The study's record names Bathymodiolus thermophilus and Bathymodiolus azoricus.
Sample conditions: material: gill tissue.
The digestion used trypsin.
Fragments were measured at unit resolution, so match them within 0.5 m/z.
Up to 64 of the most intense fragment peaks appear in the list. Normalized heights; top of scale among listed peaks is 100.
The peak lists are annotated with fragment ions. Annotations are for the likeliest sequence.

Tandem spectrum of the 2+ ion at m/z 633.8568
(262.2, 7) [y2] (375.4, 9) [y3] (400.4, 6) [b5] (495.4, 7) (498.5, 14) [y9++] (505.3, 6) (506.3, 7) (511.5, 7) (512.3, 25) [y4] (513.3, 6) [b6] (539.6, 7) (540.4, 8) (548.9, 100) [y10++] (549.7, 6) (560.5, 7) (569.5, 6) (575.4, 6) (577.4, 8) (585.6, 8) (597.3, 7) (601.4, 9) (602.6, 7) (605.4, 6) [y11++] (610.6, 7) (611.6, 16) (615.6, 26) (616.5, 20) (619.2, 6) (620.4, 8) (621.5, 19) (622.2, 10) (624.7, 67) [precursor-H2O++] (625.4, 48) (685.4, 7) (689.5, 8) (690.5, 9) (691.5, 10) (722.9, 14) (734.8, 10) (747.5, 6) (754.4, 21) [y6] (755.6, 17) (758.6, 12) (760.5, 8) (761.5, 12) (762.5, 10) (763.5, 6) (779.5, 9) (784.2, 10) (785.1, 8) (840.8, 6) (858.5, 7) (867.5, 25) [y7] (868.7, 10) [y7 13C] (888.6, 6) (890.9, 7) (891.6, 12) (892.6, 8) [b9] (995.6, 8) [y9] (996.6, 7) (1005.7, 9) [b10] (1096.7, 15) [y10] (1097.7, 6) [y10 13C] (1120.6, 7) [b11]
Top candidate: GITGALELHLDK
Probability correct: 99%
PTMs: none
Molecular formula: C56H95N15O18
Theoretical neutral mass: 1265.6980 Da
Precursor error: +0.9 ppm
Matched intensity: 43%
Bond coverage: 9 of 11
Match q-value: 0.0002
Order not shown by the fragments: G4-A5, E7-L8